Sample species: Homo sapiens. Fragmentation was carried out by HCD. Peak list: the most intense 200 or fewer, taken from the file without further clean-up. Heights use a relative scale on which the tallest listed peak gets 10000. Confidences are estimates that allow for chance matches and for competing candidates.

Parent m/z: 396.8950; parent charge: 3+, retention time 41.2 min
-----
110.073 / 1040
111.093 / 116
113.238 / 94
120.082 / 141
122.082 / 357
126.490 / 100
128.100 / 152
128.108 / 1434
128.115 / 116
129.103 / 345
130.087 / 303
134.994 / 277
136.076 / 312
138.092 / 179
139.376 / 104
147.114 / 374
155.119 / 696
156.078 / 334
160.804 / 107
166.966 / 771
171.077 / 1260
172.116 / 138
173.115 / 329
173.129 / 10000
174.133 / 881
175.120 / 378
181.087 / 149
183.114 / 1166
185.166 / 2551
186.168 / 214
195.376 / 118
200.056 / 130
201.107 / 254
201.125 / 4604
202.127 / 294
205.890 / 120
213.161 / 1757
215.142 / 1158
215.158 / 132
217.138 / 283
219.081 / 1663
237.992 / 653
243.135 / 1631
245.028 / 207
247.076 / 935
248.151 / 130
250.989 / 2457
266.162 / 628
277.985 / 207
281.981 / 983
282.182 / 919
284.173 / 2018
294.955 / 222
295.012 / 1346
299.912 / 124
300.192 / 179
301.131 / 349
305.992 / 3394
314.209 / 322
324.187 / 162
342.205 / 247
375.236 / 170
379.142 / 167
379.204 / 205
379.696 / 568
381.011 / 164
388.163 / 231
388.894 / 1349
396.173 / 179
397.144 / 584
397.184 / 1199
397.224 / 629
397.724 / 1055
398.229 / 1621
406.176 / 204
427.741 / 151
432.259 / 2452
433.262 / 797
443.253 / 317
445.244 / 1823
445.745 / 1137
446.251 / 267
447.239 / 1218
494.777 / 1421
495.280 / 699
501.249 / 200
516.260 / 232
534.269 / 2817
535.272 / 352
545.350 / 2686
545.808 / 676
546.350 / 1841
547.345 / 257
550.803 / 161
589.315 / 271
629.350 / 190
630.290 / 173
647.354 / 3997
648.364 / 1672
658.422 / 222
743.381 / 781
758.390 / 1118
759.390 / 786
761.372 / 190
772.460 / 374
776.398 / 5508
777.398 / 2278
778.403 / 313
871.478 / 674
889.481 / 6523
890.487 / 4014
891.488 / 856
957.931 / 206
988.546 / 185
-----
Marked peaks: 110.073 immonium H; 129.103 y1-H2O; 130.087 y1-NH3; 136.076 immonium Y; 147.114 y1; 173.129 a2; 174.133 a2 13C; 183.114 b2-H2O; 185.166 VL-CO internal; 186.168 VL-CO internal 13C; 201.125 b2; 202.127 b2 13C; 213.161 VL internal; 215.142 LE-CO internal; 243.135 LE internal; 266.162 y2-H2O; 282.182 b3-H2O; 284.173 y2; 300.192 b3; 301.131 YH internal; 314.209 TVL internal; 342.205 VLE internal; 379.696 y6-H2O^2+; 388.163 SYH internal; 443.253 TVLE internal; 445.244 y7^2+; 445.745 y7^2+ 13C; 446.251 y7^2+ 13C2; 447.239 y3; 494.777 y8^2+; 495.280 y8^2+ 13C; 501.249 LSYH internal; 516.260 y4-H2O; 534.269 y4; 535.272 y4 13C; 629.350 y5-H2O; 647.354 y5; 758.390 y6-H2O; 759.390 y6-H2O 13C; 776.398 y6; 777.398 y6 13C; 778.403 y6 13C2; 871.478 y7-H2O; 889.481 y7; 890.487 y7 13C; 891.488 y7 13C2; 988.546 y8
Candidate sequences:
1. VTVLELSYHK (confidence 0.99)
Modified residues: none; Formula: C55H89N13O16; Error: +6.8 ppm; Matched intensity: 63%; Backbone bonds with an ion: 8 of 9; Taxon: Homo sapiens; Order not fixed by the main ion series: V1-T2